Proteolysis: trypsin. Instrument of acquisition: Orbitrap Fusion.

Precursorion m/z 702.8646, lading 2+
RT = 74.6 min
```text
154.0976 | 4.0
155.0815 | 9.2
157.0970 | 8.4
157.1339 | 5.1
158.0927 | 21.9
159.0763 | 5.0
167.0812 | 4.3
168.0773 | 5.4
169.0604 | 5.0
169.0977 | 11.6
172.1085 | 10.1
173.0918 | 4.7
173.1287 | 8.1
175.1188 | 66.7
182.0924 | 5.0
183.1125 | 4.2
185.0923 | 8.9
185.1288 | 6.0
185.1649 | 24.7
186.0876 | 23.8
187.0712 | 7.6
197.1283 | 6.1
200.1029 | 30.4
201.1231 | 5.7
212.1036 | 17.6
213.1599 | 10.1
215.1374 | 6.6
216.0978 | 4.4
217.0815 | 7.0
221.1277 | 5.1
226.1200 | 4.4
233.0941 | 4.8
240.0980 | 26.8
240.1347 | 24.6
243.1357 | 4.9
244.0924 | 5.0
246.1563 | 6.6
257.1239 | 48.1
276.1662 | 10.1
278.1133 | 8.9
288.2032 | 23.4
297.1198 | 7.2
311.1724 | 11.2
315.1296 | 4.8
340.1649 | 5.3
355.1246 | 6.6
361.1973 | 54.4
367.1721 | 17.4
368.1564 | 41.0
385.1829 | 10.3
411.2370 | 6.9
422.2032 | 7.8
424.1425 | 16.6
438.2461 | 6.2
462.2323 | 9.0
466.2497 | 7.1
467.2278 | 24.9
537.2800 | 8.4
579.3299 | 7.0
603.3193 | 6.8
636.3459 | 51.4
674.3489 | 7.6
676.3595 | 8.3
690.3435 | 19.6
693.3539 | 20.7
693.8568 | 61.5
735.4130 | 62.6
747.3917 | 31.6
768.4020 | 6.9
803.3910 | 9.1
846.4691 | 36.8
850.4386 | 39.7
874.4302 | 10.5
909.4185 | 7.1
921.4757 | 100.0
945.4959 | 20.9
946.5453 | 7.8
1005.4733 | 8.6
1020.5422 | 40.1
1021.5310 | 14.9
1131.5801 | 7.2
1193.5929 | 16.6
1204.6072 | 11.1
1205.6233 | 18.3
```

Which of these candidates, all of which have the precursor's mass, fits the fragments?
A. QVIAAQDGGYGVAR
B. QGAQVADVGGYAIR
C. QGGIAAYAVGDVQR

QGAQVADVGGYAIR, candidate B.

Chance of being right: 99%
Ion assignments:
| m/z | ion |
|---|---|
| 175.1188 | y1 |
| 288.2032 | y2 |
| 579.3299 | y5 |
| 636.3459 | y6 |
| 735.4130 | y7 |
| 850.4386 | y8 |
| 921.4757 | y9 |
| 1020.5422 | y10 |
| 186.0876 | b2 |
| 257.1239 | b3 |
| 385.1829 | b4 |
| 1131.5801 | y11-NH3 |
| 168.0773 | b2-H2O |
| 169.0604 | b2-NH3 |
| 240.0980 | b3-NH3 |
| 367.1721 | b4-H2O |
| 368.1564 | b4-NH3 |
| 467.2278 | b5-NH3 |
| 537.2800 | b6-H2O |
| 158.0927 | a2 |
| 693.8568 | parent-H2O 2+ |
| 157.0970 | internal VG |
| 157.1339 | internal AI-CO |
| 159.0763 | internal AD-CO |
| 172.1085 | internal AQ-CO |
| 185.1288 | internal AI |
| 187.0712 | internal AD |
| 200.1029 | internal AQ |
| 278.1133 | internal GGY |